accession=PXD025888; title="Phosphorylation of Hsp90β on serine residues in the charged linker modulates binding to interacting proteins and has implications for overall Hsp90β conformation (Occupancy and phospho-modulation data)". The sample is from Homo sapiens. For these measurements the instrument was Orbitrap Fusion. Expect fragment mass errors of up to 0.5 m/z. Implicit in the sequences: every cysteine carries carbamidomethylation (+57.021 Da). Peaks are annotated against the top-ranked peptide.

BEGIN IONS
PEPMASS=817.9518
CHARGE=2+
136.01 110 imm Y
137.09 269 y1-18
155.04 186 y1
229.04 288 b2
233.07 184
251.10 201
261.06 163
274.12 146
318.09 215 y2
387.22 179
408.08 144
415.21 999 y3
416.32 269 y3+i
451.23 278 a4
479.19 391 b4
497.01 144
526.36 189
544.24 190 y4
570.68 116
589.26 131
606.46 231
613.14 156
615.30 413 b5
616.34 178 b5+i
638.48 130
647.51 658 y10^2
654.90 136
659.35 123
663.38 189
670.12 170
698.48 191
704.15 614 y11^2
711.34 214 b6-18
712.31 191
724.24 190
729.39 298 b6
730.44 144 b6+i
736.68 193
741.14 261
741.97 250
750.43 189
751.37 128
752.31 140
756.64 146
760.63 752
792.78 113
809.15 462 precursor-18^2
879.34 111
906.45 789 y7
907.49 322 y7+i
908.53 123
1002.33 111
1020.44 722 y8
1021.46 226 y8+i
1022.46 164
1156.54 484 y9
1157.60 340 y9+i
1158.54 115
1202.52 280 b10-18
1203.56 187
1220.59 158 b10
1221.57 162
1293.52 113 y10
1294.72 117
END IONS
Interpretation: VELHK(+8.01)NPEK(+8.01)EPYK(+8.01), 99%
PTMs: a heavy SILAC label on K5, a heavy SILAC label on K9 and a heavy SILAC label on K13; Error: +0.0 ppm; Intensity explained: 59%; Bonds covered: 9 of 12; Organism: Homo sapiens; Measured neutral mass: 1633.889 Da